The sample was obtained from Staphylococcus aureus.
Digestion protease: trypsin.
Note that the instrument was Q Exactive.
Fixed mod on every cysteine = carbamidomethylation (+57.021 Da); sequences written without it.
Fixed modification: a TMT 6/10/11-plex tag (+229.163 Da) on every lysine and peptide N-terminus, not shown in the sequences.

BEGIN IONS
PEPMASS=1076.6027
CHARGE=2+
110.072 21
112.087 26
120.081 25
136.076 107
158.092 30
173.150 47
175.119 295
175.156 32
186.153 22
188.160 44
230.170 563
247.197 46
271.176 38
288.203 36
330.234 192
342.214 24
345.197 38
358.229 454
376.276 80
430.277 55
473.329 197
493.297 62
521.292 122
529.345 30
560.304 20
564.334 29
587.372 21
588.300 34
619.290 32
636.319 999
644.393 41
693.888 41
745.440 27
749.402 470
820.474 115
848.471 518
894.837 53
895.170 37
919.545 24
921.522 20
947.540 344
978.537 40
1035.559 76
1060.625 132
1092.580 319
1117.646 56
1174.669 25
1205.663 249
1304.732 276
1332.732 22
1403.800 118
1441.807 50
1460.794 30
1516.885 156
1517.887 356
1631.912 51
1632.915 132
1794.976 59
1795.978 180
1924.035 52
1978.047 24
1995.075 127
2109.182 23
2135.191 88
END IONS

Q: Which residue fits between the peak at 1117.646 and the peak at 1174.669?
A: Measured gap 57.023 versus residue mass 57.021: a match to glycine (G).

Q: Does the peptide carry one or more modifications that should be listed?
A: No, there is none to report.

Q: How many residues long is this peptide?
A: Length: 19 residues.

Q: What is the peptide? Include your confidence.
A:
* QYDLVVLGGGTAGYVAAIR [secure]

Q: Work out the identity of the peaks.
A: b3 (636.319), whole tag (230.170), b5 (848.471), b4 (749.402), b1 (358.229), b6 (947.540), y12 (1092.580), y1 (175.119), y14 (1304.732), y13 (1205.663), a1 (330.234), y16 (1516.885), b7 (1060.625), b2 (521.292), y8 (820.474), Y immonium (136.076), y11 (1035.559), a2 (493.297), y18 (1794.976), b8 (1117.646), y4 (430.277), y17 (1631.912), y15-NH3++ (693.888), y10 (978.537), y2-NH3 (271.176), y2 (288.203), b3-NH3 (619.290), y1-NH3 (158.092), y5 (529.345), b13 (1460.794), R-NH3 immonium (112.087), b9 (1174.669), a6 (919.545), y3-NH3 (342.214), b11 (1332.732), y9 (921.522)

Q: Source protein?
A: Dihydrolipoyl dehydrogenase (lpdA, A0AAW4Y4M0), residues 5 to 23 (other genes whose proteins hold it: 7).